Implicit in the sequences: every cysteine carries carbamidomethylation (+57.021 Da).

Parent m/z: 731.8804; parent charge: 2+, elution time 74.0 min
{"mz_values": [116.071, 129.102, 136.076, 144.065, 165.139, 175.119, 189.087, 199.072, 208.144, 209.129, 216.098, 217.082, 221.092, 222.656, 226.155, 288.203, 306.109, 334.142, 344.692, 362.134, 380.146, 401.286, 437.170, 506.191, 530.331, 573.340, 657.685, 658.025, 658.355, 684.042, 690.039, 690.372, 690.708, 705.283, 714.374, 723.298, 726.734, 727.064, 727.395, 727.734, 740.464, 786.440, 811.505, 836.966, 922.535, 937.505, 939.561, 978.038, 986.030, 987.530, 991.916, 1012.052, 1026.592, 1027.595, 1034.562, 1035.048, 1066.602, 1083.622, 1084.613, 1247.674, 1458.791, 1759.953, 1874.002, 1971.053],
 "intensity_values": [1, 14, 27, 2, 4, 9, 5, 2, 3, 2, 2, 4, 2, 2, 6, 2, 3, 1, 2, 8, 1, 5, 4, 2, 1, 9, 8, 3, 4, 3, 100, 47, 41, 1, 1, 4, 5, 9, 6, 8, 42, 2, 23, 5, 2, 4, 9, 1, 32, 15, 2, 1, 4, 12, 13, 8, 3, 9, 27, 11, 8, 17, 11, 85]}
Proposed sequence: DTYGSQAPLELLR - very high
Modified residues: none
Precursor error: -0.1 ppm
Explained intensity: 24%
Bond coverage: 10 of 12
Neutral mass: 1461.746 Da
Order not fixed by the main ion series: D1-T2, P8-L9
Assigned peaks:
136.08  imm Y
175.12  y1
189.09  a2
199.07  b2-H2O
217.08  b2
288.20  y2
362.13  b3-H2O
380.15  b3
401.29  y3
437.17  b4
506.19  b5-H2O
530.33  y4
705.28  b7-H2O
723.30  b7
740.46  y6
811.51  y7
922.54  y8-NH3
939.56  y8
1026.59  y9
1066.60  y10-NH3
1083.62  y10
Likely also present: KPPNSTISQVLTIEDELRR [z=3] - b2 226.16, y12 1458.79, y15 1759.95, y16 1874.00, y17 1971.05

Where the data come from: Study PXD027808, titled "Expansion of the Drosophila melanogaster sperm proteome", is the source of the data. Sampled organism(s): Drosophila melanogaster. Protease for the digest: trypsin. Spectra were acquired on Q Exactive.